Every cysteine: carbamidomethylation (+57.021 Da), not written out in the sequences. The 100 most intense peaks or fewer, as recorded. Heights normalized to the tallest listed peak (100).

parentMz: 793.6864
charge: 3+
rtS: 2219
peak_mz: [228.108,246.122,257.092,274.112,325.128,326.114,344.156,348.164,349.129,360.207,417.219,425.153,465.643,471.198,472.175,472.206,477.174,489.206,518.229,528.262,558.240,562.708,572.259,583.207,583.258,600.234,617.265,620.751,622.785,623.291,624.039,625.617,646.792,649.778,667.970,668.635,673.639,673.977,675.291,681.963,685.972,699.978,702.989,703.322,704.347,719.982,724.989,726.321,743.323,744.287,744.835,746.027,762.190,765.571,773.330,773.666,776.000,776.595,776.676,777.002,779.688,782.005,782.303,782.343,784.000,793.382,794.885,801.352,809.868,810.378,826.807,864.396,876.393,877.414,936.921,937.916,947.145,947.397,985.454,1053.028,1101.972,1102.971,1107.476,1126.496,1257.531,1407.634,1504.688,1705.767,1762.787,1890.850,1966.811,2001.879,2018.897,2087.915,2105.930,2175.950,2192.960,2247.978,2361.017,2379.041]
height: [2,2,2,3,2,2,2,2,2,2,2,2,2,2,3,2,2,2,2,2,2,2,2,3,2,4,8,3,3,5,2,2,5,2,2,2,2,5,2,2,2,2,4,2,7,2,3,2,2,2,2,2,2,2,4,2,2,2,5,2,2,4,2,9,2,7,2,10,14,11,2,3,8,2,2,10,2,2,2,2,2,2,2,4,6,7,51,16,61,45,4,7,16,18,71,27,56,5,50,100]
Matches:
- WSSQQGSNPYRPDGDGTWANR | 99%
Formula: C101H143N33O35 | Mass error: -2.1 ppm | Matched intensity: 68% | Cleavages seen: 12 of 20 | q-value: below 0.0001 | Neutral mass: 2378.037 Da | Order taken from the database: R11-D13, G14-D15, G16-R21
Peak labels:
mz,ion
246.122,a2
344.156,int. SQQ
471.198,b4-H2O
472.206,b4-H2O M+1
489.206,b4
528.262,y4-H2O
600.234,b5-NH3
617.265,b5
622.785,y11++
623.291,y11++ M+1
673.639,y18+++
673.977,y18+++ M+1
704.347,y6
743.323,b13-H2O++
744.287,b7-NH3
809.868,y14++
876.393,y8
936.921,y17-H2O++
1407.634,y12
1504.688,y13
1705.767,y15
1762.787,y16
1890.850,y17
2018.897,y18
2087.915,y19-H2O
2105.930,y19
2175.950,y20-NH3
2192.960,y20
2379.041,precursor

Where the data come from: Peptides were produced with trypsin as the protease. Source instrument: timsTOF Pro.